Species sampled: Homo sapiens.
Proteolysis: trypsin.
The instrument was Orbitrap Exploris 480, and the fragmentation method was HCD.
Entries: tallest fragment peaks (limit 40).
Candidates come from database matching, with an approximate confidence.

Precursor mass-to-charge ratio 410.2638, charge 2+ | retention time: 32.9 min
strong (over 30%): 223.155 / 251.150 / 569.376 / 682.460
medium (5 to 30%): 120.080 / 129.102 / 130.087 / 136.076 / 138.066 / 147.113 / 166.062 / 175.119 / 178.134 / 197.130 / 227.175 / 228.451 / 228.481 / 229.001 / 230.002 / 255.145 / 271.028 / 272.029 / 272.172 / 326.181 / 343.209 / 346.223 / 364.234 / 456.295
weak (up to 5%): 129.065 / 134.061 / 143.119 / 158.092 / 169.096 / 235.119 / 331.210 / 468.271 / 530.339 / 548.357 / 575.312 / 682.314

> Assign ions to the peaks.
{"175.119": "y1", "343.209": "y3", "456.295": "y4", "569.376": "y5", "682.460": "y6", "251.150": "b2", "364.234": "b3", "158.092": "y1-NH3", "326.181": "y3-NH3", "346.223": "b3-H2O", "223.155": "a2", "169.096": "internal-PA", "227.175": "internal-LL"}

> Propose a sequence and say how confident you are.
  HLLLPAR: 0.85
  HLLLAPR: 0.10
The order of two neighbouring residues is in doubt.